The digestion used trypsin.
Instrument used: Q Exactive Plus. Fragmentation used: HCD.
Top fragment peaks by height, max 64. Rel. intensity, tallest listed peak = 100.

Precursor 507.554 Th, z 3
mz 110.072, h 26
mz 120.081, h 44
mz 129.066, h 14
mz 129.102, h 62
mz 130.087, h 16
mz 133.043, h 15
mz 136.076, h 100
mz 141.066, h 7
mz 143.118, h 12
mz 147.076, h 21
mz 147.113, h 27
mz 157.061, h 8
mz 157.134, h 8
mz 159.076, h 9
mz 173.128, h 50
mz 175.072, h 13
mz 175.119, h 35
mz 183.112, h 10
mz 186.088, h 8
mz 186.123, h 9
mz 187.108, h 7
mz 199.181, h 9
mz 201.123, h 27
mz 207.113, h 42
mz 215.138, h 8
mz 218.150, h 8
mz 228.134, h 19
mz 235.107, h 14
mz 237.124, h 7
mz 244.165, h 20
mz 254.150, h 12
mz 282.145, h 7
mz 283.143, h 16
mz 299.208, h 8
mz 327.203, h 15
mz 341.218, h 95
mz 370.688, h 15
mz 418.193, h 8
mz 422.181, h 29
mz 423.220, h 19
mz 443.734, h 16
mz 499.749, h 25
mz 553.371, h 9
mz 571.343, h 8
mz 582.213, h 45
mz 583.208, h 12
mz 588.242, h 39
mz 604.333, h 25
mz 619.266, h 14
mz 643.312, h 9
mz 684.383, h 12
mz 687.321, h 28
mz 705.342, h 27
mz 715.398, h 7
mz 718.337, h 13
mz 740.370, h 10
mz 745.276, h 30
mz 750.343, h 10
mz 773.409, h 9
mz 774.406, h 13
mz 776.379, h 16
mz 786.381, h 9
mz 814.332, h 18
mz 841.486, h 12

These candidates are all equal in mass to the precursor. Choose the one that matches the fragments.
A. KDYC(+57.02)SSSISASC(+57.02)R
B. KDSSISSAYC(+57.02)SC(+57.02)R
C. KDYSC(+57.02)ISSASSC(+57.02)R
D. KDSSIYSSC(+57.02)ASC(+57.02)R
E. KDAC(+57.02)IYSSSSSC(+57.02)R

Best fit: B

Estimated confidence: 99%
Ions assigned:
immonium C(cam): 133.043
immonium Y: 136.076
y1: 175.119
b4: 418.193
y3: 422.181
y4: 582.213
b7: 705.342
y5: 745.276
b8: 776.379